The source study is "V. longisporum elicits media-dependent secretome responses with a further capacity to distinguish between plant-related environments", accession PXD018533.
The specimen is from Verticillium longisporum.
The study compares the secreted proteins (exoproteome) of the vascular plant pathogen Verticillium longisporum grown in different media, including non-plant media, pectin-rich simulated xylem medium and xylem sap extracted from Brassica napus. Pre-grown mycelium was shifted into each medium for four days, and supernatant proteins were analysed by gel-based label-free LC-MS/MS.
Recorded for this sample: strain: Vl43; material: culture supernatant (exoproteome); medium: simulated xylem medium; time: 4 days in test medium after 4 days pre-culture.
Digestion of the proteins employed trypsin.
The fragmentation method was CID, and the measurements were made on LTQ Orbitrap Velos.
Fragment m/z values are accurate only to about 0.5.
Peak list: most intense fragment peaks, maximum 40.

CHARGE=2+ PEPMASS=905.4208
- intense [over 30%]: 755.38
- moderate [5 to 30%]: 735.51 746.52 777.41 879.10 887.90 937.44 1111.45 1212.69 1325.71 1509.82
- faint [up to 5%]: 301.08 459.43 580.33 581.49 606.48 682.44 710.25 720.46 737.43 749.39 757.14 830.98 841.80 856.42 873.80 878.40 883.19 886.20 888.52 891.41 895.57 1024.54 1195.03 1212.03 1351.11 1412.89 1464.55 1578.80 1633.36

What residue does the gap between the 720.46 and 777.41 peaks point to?
Delta = 56.95; match: glycine (G) (residue mass 57.02).

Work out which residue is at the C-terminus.
It is arginine (R).

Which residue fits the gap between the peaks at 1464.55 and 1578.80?
Peak-to-peak difference 114.25; matches asparagine (N), residue mass 114.04.

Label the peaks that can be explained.
459.43	y4
606.48	y5 +F
720.46	y6 +N
777.41	y7 +G
937.44	y8 +C[Carbamidomethyl]
1024.54	y9 +S
1111.45	y10 +S
1212.69	y11 +T
1325.71	y12 +I
1412.89	y13 +S
1509.82	y14 +P
755.38	y14++
301.08	b2 +WN
1464.55	b13
1578.80	b14 +N
746.52	y14-H2O++
580.33	b5-H2O
581.49	b5-NH3
682.44	b6-NH3
856.42	b8-NH3

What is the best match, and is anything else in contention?
WNPSITSSC[Carbamidomethyl]GNFLNGR [almost certain]

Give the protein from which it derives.
LysM domain-containing protein (BN1723_012193, A0A0G4LFS4), residues 85 to 100; it is shared, with other genes numbering 5.